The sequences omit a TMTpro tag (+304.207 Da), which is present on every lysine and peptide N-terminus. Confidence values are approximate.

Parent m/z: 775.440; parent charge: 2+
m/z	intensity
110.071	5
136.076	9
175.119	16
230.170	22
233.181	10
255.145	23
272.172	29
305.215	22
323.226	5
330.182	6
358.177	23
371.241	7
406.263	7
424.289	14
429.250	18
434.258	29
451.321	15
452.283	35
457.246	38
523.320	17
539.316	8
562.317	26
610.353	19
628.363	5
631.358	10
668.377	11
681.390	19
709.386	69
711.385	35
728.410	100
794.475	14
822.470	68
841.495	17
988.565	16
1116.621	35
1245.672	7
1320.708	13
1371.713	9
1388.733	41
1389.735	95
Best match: EQFIPPYVPR, confident, 99%
Molecular formula: C68[13C]7H113N15[15N]2O18 | Explained intensity: 63% | Bonds covered: 8 of 9 | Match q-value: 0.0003 | Taxon: Mus musculus | Order taken from the database: P6-Y7
Peak annotations:
110.071	5	unassigned
136.076	9	immonium Y
175.119	16	y1
230.170	22	unassigned
233.181	10	unassigned
255.145	23	y2-NH3
272.172	29	y2
305.215	22	whole tag
323.226	5	unassigned
330.182	6	unassigned
358.177	23	int PPY
371.241	7	y3
406.263	7	a1
424.289	14	unassigned
429.250	18	unassigned
434.258	29	b1
451.321	15	unassigned
452.283	35	unassigned
457.246	38	int PPYV
523.320	17	unassigned
539.316	8	unassigned
562.317	26	b2
610.353	19	unassigned
628.363	5	unassigned
631.358	10	y5
668.377	11	unassigned
681.390	19	a3
709.386	69	b3
711.385	35	y6-NH3
728.410	100	y6
794.475	14	a4
822.470	68	b4
841.495	17	y7
988.565	16	y8
1116.621	35	y9
1245.672	7	unassigned
1320.708	13	unassigned
1371.713	9	unassigned
1388.733	41	unassigned
1389.735	95	unassigned

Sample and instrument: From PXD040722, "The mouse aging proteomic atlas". The sample derives from Mus musculus. Conditions of this sample: strain: C57BL/6J; genotype: wild type; mixed in run: ages 6, 15, 24 and 30 months. The digesting enzyme was trypsin. Instrument | Orbitrap Fusion Lumos.